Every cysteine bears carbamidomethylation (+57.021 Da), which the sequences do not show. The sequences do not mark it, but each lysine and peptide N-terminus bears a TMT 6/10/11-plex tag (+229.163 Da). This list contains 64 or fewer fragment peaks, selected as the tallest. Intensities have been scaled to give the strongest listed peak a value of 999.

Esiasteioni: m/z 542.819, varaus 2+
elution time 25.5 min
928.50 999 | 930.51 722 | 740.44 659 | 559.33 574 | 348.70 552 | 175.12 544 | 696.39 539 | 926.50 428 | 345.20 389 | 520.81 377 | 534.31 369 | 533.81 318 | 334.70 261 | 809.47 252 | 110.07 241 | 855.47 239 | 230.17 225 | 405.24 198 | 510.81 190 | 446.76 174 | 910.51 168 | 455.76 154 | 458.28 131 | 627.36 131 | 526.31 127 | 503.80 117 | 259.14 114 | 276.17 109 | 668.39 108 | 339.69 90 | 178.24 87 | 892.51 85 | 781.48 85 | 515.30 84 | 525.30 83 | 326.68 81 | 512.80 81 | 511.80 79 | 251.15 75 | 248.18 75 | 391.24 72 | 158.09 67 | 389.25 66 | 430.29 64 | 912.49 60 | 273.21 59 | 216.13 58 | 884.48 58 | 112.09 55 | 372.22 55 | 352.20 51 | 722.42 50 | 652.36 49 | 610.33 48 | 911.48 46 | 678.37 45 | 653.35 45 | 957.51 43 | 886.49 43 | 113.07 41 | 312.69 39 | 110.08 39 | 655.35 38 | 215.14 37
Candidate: DLTHLTR
Probability: 99%
Modified residues: only the fixed ones
Calculated mass: 1083.6239 Da
Backbone bonds with an ion: 6 of 6
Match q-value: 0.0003
Species: Felis catus
Order taken from the database: none
Assigned peaks:
110.07 H immonium
112.09 R-17 immonium
158.09 y1-17
175.12 y1
215.14 internal LT
230.17 intact tag
251.15 internal HL
259.14 y2-17
276.17 y2
339.69 b4-18^2
345.20 b1
348.70 b4^2
352.20 internal LTH
372.22 y3-17
389.25 y3
405.24 b5^2
430.29 a2
446.76 b6-18^2
455.76 b6^2
458.28 b2
526.31 y4
533.81 precursor-18^2
534.31 precursor-17^2
559.33 b3
610.33 y5-17
627.36 y5
668.39 a4
678.37 b4-18
696.39 b4
722.42 y6-18
740.44 y6
781.48 a5
809.47 b5
892.51 b6-18
910.51 b6

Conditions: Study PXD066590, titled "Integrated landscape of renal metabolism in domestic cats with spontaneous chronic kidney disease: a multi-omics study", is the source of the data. Species of origin: Felis catus. Experimental condition: material: kidney medulla. Proteins were cut into peptides with trypsin. The instrument used was Orbitrap Fusion Lumos.